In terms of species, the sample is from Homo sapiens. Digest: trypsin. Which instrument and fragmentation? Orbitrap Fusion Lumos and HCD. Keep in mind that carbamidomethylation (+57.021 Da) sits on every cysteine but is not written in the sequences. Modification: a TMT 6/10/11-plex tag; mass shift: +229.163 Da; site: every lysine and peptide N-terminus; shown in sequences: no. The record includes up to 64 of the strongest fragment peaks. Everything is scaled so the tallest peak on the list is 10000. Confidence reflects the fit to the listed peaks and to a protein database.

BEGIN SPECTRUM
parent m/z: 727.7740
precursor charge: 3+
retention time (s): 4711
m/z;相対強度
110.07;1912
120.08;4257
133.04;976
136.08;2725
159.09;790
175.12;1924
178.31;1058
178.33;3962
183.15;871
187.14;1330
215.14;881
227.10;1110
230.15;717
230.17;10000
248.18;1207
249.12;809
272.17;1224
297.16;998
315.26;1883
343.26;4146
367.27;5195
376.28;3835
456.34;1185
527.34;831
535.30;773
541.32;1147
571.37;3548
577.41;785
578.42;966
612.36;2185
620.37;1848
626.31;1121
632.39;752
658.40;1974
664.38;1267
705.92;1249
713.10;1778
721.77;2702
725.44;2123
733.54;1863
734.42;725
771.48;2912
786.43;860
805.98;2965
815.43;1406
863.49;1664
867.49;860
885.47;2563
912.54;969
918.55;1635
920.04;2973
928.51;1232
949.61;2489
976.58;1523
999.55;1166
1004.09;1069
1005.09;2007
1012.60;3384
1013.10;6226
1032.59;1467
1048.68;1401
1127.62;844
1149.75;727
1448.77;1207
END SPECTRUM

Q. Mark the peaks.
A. 120.08 [imm F], 230.17 [tag ion], 315.26 [a(1)+], 343.26 [b(1)+], 367.27 [y(2)++], 376.28 [y(1)+], 456.34 [b(2)+], 571.37 [b(3)+], 632.39 [y(7)++], 658.40 [b(4)+], 705.92 [y(8)++], 721.77 [parent-H2O+++], 733.54 [y(2)+], 771.48 [b(5)+], 805.98 [y(10)++], 863.49 [y(11)++], 918.55 [b(6)+], 920.04 [y(12)++], 949.61 [y(4)+], 1032.59 [b(7)+], 1048.68 [y(5)+]

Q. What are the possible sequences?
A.
  IIDSLFNTVTDKK, probability 0.99

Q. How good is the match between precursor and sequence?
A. The mass error is -1.1 ppm, as the calculated m/z is 727.7748.

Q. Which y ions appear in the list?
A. y1, y2, y4, y5, y7, y8, y10, y11 and y12.

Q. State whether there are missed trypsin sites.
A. 1, namely after K12.

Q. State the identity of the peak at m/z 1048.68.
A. m/z 1048.68 represents y(5)+, namely the last 5 residues (VTDKK), charge 1+.